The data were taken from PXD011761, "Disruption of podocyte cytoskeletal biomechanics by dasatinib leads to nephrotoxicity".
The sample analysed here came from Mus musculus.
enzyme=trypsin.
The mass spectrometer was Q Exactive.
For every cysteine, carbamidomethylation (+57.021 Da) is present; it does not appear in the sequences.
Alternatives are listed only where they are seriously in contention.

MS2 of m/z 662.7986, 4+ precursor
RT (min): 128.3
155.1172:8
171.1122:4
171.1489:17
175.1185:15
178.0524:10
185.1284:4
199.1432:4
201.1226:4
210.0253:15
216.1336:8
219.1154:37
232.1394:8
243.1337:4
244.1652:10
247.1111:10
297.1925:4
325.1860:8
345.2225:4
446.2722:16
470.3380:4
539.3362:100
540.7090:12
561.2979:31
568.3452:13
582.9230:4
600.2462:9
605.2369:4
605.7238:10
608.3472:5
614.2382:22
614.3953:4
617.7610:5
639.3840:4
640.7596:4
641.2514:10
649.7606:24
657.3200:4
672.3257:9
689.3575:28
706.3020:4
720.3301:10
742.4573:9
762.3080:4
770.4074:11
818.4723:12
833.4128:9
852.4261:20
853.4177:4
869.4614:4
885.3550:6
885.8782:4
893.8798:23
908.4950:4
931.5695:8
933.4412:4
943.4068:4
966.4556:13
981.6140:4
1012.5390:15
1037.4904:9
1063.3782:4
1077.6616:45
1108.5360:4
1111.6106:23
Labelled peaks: 175.1185: y1 +R, 232.1394: y2 +G, 345.2225: y3 +I, 446.2722: y4 +T, 561.2979: y5 +D, 689.3575: y6 +Q, 852.4261: y7 +Y, 966.4556: y8 +N, 1037.4904: y9 +A, 1108.5360: y10 +A, 540.7090: b8 2+, 614.2382: b9 2+ +F, 649.7606: b10 2+ +A, 706.3020: b11 2+ +L, 672.3257: y6-NH3, 1063.3782: b8-NH3, 605.2369: b9-H2O 2+, 605.7238: b9-NH3 2+, 640.7596: b10-H2O 2+, 641.2514: b10-NH3 2+, 762.3080: b12-NH3 2+
First choice: QM[+15.9949]REM[+15.9949]EENFALEAANYQDTIGR
Confidence: 99%
Modifications: oxidation on M2 and oxidation on M5; Formula: C109H170N32O41S2; Calculated monoisotopic mass: 2647.1643 Da; Precursor error: +0.4 ppm; Share of listed intensity explained: 34%; Bonds covered: 14 of 21; Protein match: Vimentin (Vim, P20152); Residues: 343-364; Protein's organism: Mus musculus; Measured neutral mass: 2647.165 Da; Residues whose order the peaks leave open: Q1-N8